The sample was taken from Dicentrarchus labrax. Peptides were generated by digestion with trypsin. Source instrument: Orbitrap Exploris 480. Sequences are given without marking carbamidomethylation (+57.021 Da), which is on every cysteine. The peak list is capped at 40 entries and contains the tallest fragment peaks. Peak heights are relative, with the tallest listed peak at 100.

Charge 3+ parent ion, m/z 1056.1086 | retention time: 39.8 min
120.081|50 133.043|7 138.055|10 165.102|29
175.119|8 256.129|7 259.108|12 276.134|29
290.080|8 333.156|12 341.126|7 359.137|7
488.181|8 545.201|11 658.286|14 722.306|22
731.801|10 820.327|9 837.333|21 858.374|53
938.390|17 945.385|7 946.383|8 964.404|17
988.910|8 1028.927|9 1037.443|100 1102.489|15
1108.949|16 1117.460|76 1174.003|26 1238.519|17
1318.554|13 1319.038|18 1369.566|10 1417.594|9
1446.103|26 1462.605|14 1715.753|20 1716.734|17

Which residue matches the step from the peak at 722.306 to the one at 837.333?
That is a gap of 115.027, so it matches aspartate (D) (residue mass 115.027).

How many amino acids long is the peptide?
It contains 26 residues.

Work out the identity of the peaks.
120.08 = F immonium, 133.04 = C(cam) immonium, 175.12 = y1, 256.13 = GPT internal, 259.11 = b2-17, 276.13 = b2, 290.08 = CE internal, 333.16 = b3, 341.13 = PTC-18 internal, 359.14 = PTC internal, 488.18 = PTCE internal, 722.31 = y5, 731.80 = y11^2, 820.33 = b7, 837.33 = y6, 858.37 = y14^2, 938.39 = y15^2, 945.39 = y23^3, 964.40 = y24^3, 988.91 = y16^2, 1028.93 = y17-17^2, 1037.44 = y17^2, 1102.49 = y8, 1108.95 = y18-17^2, 1117.46 = y18^2, 1174.00 = y19^2, 1238.52 = y20^2, 1318.55 = y21^2, 1417.59 = y23^2, 1446.10 = y24^2, 1462.61 = y11, 1715.75 = y14

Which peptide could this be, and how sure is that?
FQGPTCEICPTCPGVCAEHKDCVQCR, firm